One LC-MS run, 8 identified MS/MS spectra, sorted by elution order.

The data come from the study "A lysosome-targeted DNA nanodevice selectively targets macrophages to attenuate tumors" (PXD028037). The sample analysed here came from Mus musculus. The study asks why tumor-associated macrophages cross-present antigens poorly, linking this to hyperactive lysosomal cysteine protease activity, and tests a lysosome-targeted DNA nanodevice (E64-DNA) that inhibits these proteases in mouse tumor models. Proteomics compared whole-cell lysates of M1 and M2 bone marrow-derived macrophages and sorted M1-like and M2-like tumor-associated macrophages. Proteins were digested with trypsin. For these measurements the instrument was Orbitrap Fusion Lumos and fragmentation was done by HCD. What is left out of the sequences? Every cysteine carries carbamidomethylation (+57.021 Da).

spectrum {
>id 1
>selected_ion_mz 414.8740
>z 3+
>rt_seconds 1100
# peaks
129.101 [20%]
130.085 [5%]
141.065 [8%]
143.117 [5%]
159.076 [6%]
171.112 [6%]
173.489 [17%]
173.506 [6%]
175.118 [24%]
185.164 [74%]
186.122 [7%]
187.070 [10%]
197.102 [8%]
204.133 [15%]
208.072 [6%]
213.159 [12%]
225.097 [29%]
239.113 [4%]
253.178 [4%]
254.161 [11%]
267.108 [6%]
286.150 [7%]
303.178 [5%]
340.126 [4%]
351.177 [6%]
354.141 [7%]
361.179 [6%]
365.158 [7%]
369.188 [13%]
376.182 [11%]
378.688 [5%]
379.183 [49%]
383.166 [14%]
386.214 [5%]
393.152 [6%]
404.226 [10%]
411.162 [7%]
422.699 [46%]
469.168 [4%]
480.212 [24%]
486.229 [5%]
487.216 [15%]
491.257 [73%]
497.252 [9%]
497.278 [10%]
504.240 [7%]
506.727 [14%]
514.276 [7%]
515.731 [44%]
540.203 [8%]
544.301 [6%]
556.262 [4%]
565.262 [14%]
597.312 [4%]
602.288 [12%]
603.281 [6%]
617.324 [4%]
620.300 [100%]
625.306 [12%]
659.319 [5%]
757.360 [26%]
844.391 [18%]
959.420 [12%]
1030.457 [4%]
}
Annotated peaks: y1 +R (175.118) | y2 +Q (303.178) | y3 +T (404.226) | y4 +S (491.257) | y5 +E (620.300) | y6 +H (757.360) | y6^2 (379.183) | y7 +S (844.391) | y7^2 (422.699) | y8 +D (959.420) | y8^2 (480.212) | y9 +A (1030.457) | y9^2 (515.731) | y10^2 +V (565.262) | b2 +LV (213.159) | y2-NH3 (286.150) | y3-H2O (386.214) | y5-H2O (602.288) | y9-H2O^2 (506.727) | y10-H2O^2 (556.262) | a2 (185.164) | VA-CO internal (143.117) | AD-CO internal (159.076) | VA internal (171.112) | AD internal (187.070) | SH-CO internal (197.102) | SH internal (225.097) | HE-CO internal (239.113) | HE internal (267.108) | DSH internal (340.126) | SHE internal (354.141) | ADSH internal (411.162) | DSHE internal (469.168)
Proposed peptides:
1. LVADSHESTQR - 0.99
Order not shown by the fragments: none
Probably co-isolated: RPDQQLQGDGK (3+), giving y2 (204.133) | b2 (254.161) | b3 (369.188) | y4 (376.182) | y5 (504.240) | y6 (617.324) | b5 (625.306)

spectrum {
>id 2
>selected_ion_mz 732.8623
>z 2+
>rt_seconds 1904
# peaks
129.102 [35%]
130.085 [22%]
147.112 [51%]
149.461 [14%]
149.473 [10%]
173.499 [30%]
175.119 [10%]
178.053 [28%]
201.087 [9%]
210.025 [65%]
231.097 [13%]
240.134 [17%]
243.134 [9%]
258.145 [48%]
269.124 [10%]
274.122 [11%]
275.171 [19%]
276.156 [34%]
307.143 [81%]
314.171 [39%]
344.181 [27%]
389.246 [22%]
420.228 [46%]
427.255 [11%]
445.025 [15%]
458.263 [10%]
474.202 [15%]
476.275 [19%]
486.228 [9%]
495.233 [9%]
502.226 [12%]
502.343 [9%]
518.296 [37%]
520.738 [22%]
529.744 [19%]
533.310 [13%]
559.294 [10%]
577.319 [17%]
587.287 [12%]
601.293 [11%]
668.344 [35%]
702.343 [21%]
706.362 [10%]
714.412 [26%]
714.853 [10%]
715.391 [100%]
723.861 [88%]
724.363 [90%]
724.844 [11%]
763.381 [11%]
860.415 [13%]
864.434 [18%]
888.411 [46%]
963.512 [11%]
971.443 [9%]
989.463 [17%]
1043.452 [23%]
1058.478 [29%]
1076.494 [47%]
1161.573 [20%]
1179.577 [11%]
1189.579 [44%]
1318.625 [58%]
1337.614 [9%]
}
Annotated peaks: y1 +K (147.112) | y2 +E (276.156) | y3 +L (389.246) | y4 +S (476.275) | y5 +T (577.319) | y6 +E (706.362) | y7 +G (763.381) | y8 +T (864.434) | y9 +V (963.512) | y11 +SE (1179.577) | y12^2 +R (668.344) | b4 (502.226) | b5 +V (601.293) | b6 +T (702.343) | b8 +GE (888.411) | b9 +T (989.463) | b9^2 (495.233) | b10 +S (1076.494) | b11 +L (1189.579) | b12 +E (1318.625) | y1-H2O (129.102) | y1-NH3 (130.085) | y2-H2O (258.145) | y4-H2O (458.263) | y11-H2O (1161.573) | b2-NH3 (269.124) | b9-H2O (971.443) | b9-H2O^2 (486.228) | b10-H2O (1058.478) | b10-H2O^2 (529.744) | a8 (860.415) | parent-H2O^2 (723.861) | parent-NH3^2 (724.363) | ET internal (231.097) | LE internal (243.134)
Proposed peptides:
1. ERSEVTGETSLEK - 0.99
Order not shown by the fragments: S3-E4

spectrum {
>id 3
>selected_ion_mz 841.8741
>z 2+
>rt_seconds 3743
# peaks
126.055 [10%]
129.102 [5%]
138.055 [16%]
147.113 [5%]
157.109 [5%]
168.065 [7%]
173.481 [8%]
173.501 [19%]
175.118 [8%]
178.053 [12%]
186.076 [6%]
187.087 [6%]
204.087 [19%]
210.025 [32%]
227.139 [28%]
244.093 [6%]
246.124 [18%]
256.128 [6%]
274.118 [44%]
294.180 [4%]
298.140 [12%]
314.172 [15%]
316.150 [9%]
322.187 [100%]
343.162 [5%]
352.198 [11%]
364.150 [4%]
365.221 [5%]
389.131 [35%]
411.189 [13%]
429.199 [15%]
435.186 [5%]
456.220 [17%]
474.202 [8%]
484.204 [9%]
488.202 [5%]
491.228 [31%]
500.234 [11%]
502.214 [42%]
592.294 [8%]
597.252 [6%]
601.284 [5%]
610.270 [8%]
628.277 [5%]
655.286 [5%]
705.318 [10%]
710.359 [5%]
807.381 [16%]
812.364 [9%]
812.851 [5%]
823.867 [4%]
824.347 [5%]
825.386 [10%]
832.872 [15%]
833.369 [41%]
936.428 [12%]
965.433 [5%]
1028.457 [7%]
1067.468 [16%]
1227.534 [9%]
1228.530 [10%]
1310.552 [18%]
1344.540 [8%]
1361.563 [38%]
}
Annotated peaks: y1 +R (175.118) | y2 +F (322.187) | y5 +SMD (655.286) | y10 (1227.534) | b4 (456.220) | b9 (1028.457) | b12 +SMD (1361.563) | y1-H2O (157.109) | b11-H2O (1228.530) | b12-NH3 (1344.540) | parent-H2O^2 (832.872) | parent-NH3^2 (833.369) | EVS-H2O internal (298.140) | EVS internal (316.150)
Proposed peptides:
1. RPSDQEVSESMDFR - 0.90
Order not shown by the fragments: R1-D4, Q5-E9, S10-D12

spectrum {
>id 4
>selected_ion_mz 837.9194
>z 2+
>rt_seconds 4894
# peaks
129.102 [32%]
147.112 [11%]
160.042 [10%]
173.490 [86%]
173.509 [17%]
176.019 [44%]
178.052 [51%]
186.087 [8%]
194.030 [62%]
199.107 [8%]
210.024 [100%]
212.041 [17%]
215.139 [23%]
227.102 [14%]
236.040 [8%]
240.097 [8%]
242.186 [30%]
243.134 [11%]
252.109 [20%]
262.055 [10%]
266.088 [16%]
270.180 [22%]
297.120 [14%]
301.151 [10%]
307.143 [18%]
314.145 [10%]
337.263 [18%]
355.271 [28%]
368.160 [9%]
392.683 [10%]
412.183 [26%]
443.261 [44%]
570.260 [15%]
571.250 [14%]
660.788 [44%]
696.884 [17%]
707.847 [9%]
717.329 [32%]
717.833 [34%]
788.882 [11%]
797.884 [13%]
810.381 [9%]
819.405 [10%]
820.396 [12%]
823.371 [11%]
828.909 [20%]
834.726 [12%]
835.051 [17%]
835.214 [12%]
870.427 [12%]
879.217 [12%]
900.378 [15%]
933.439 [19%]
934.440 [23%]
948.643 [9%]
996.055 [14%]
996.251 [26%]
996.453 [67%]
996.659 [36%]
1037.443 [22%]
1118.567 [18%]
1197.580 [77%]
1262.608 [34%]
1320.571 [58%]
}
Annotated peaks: y1 +K (147.112) | y2 +C (307.143) | y4 +TY (571.250) | y7 +EAE (900.378) | y8 +H (1037.443) | y10 +PW (1320.571) | y10^2 (660.788) | y11^2 +L (717.329) | b2 +LK (242.186) | b3 +L (355.271) | y1-H2O (129.102) | b3-H2O (337.263) | parent-H2O^2 (828.909) | y11^2 isotope (717.833)
Proposed peptides:
1. LKLPWHEAETYCK - 0.99
Order not shown by the fragments: L1-K2, P4-W5, E7-E9, T10-Y11

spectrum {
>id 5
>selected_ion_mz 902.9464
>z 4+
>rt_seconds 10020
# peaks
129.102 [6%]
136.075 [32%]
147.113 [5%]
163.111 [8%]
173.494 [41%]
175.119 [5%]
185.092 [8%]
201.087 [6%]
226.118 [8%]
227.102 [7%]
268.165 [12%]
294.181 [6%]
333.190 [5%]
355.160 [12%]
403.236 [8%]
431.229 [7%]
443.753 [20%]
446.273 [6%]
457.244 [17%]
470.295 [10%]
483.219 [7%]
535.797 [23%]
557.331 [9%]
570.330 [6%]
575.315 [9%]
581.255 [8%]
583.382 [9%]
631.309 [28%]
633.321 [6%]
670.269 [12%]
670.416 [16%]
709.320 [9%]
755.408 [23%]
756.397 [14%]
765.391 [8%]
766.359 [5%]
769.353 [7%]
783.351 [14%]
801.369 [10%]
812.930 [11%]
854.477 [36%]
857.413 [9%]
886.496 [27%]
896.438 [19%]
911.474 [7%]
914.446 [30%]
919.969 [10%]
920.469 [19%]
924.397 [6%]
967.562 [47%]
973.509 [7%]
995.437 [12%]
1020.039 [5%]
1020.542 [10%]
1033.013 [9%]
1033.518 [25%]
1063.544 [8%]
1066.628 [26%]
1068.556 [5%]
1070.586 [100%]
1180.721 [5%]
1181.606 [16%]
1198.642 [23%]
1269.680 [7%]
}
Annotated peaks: y1 +R (175.119) | y3 +AS (333.190) | y4 +L (446.273) | y5 +E (575.315) | y8 +PTL (886.496) | y8^2 (443.753) | y10 +PS (1070.586) | y10^2 (535.797) | y12 +GA (1198.642) | y13 +A (1269.680) | y19^2 (919.969) | y21^2 +PE (1033.013) | b8 (801.369) | b9 +L (914.446) | b12 +PLG (1181.606) | b7-H2O (670.269) | b8-H2O (783.351) | b9-H2O (896.438) | PS internal (185.092) | AE internal (201.087) | PQ internal (226.118) | EP internal (227.102) | PLG internal (268.165) | EPQ internal (355.160) | PLGY internal (431.229) | PQEGA internal (483.219) | PEPQE internal (581.255) | PLGYAE internal (631.309) | imm. Y (136.075) | y19^2 isotope (920.469)
Proposed peptides:
1. EGSLGDELLPLGYAEPEPQEGASAGAPSPTLELASR - 0.90
Order not shown by the fragments: E1-L8, P10-G12, Y13-E15, P16-E17, P18-S23, G25-A26, P27-S28, P29-L31, A34-S35

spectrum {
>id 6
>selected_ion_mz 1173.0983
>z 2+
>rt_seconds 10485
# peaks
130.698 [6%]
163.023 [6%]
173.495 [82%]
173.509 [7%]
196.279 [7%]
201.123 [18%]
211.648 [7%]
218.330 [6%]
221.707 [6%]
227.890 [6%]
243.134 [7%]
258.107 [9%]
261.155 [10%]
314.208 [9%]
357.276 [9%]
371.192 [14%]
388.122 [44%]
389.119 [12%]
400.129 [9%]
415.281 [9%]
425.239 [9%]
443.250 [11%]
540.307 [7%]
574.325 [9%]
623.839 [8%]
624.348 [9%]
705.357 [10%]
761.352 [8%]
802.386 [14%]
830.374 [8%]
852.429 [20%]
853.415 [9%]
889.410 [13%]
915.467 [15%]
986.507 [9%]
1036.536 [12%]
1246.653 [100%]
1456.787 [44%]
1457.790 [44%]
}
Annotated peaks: y2 +NK (261.155) | y5 +ELA (574.325) | y6 +M (705.357) | y7 +F (852.429) | y11 (1246.653) | y13 +PL (1456.787) | b2 +SL (201.123) | b3 +I (314.208) | b4 +E (443.250) | b8 (889.410) | b4-H2O (425.239) | IE internal (243.134) | EQ internal (258.107) | IEQ internal (371.192) | y13 isotope (1457.790)
Proposed peptides:
1. SLIEQCSAPLPPSIFMELANK - 0.90
Order not shown by the fragments: S1-L2, Q5-A8, P9-L10, P11-I14, E17-A19, N20-K21

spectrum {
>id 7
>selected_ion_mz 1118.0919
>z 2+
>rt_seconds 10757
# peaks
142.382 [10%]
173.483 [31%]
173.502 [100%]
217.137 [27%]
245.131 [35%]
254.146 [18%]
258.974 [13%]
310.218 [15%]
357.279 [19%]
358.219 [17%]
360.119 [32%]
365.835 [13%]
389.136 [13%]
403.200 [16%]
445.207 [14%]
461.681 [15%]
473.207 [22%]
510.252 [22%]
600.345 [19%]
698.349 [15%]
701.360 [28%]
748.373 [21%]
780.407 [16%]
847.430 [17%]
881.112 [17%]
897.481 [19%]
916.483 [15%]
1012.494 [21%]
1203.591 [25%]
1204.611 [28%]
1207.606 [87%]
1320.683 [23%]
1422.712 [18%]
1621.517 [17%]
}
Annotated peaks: y4 (510.252) | y11 (1207.606) | y12 +L (1320.683) | b2 +LM (245.131) | b3 +I (358.219) | b7 (701.360) | b9-H2O (897.481) | a2 (217.137) | MISA internal (403.200)
Proposed peptides:
1. LMISAGQLTLPMEAGLVEFSK - 0.90
Order not shown by the fragments: L1-M2, S4-Q7, L8-T9, P11-V17, E18-K21

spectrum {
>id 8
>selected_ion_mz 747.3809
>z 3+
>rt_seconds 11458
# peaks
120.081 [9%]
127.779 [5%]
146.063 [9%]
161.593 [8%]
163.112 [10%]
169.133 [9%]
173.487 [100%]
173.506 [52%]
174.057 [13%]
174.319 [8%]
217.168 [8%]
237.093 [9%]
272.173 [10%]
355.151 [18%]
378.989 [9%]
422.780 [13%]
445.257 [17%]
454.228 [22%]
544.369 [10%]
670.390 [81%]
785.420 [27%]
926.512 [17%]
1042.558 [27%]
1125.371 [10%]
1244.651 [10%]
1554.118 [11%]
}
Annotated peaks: y2 +PR (272.173) | y6 (670.390) | y7 +D (785.420) | y10 +SGL (1042.558) | b1 +(ac)-M (174.057) | a1 (146.063) | imm. F (120.081)
Proposed peptides:
1. (ac)-MEPVPLQDFVSGLDPTSLPR - 0.90
Order not shown by the fragments: E2-V10, S11-L13, P15-L18, P19-R20